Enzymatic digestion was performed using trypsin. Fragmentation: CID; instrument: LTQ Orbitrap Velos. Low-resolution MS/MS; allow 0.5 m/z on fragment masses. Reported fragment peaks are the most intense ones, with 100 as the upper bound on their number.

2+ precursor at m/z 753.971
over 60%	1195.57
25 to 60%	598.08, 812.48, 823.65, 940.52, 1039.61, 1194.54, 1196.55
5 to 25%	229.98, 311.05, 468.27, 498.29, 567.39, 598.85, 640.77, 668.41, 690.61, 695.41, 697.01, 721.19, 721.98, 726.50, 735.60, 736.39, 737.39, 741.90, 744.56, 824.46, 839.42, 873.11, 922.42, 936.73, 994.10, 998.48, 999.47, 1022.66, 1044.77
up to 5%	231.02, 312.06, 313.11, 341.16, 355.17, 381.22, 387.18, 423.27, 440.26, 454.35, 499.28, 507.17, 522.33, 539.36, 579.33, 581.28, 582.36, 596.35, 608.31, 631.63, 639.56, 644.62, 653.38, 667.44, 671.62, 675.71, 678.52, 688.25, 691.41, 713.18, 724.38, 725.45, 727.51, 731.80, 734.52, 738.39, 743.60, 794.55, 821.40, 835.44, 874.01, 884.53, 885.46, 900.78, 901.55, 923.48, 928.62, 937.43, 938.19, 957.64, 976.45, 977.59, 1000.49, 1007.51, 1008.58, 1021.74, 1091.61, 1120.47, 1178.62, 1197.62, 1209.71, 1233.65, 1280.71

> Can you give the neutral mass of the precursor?
A neutral mass of 1505.927 Da follows from (m/z − 1.00728) × 2.

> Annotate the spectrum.
- b4, 355.17
- y3, 387.18
- a5, 440.26
- b5, 468.27
- a6, 539.36
- b6, 567.39
- y6, 668.41
- b7, 695.41
- b8-18, 734.52
- y8-18, 794.55
- y8, 812.48
- b9-18, 821.40
- b9, 839.42
- y9, 940.52
- b11, 1007.51
- y10, 1039.61
- y12, 1209.71
- b13, 1233.65
- y13, 1280.71

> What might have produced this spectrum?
{"LLAGLVQGSPALLVR": "99%"}

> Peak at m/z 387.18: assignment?
The signal at m/z 387.18 corresponds to y3, namely the last 3 residues (LVR), charge 1+.

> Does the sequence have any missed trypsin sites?
Count: 0.

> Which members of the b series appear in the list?
b4, b5, b6, b7, b9, b11 and b13.

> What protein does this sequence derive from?
Ectonucleoside triphosphate diphosphohydrolase 8 (A0A8D0XHU9), residues 287 to 301 (shared; other genes: 3).